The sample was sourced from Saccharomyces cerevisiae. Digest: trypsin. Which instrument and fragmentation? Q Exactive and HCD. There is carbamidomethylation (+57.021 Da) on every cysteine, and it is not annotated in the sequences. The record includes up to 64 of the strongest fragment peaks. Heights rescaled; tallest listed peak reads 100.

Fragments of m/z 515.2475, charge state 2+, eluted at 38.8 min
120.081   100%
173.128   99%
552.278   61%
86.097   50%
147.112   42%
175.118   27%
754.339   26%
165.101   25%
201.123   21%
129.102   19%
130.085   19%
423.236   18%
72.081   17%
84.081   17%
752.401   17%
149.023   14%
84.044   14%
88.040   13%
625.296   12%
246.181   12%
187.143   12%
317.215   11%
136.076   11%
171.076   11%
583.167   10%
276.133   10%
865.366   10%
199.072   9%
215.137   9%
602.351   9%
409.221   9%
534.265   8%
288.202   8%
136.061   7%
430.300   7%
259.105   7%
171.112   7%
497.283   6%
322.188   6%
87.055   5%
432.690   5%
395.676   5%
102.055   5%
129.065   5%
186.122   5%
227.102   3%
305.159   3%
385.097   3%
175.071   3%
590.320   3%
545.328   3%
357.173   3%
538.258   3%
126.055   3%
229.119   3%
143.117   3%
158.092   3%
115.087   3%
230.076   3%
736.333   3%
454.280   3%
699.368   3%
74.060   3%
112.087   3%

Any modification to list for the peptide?
Yes, it is modified: cyclisation to pyroglutamate on the N-terminus.

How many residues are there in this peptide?
It contains 10 residues.

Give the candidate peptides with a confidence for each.
(pyro)-QSDNGDLAVK
Confidence: highly likely
Runners-up: none found

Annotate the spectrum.
| m/z | ion |
|---|---|
| 72.081 | V immonium |
| 84.044 | a1 |
| 84.081 | K-NH3 immonium |
| 86.097 | L/I immonium |
| 87.055 | N immonium |
| 88.040 | D immonium |
| 129.102 | y1-H2O |
| 130.085 | y1-NH3 |
| 147.112 | y1 |
| 171.076 | a2 |
| 199.072 | b2 |
| 246.181 | y2 |
| 317.215 | y3 |
| 430.300 | y4 |
| 545.328 | y5 |
| 583.167 | b6-NH3 |
| 602.351 | y6 |
| 699.368 | y7-NH3 |
| 865.366 | b9-H2O |

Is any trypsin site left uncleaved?
None were missed.